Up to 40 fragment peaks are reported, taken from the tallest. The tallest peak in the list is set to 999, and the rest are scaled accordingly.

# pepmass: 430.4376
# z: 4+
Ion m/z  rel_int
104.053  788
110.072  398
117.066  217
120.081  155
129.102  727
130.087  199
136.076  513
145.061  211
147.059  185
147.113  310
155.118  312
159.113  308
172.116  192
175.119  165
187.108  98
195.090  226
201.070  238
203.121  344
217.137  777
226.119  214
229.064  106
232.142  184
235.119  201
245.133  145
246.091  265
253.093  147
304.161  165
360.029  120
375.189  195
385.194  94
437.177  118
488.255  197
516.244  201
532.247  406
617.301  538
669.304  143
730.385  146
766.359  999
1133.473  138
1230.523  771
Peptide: GSVMNPN[Deamidated]DHPHGGGEGR
Posterior probability: 80%
Competing matches: GSVMN[Deamidated]PNDHPHGGGEGR, 15%
From protein: Large ribosomal subunit protein uL2 (rplB, P42919)
Residues: 222-238
Observed mass: 1717.721 Da
Fragment matches (best match):
- y1, 175.119
- y2, 232.142
- y6, 532.247
- y7, 669.304
- y8, 766.359
- y11, 1133.473
- y12, 1230.523
- b2, 145.061
- b3-18, 226.119
- a2, 117.066
- immonium M, 104.053
- immonium H, 110.072

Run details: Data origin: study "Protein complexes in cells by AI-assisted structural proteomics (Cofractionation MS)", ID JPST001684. Taxonomy: Bacillus subtilis subsp. subtilis str. 168. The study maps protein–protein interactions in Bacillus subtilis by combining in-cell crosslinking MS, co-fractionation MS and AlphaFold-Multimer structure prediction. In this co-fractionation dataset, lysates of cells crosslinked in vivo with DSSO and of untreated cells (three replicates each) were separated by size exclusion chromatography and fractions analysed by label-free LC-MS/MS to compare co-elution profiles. Experimental condition: strain: 168. Protease for the digest: trypsin. The spectra were recorded on Q Exactive.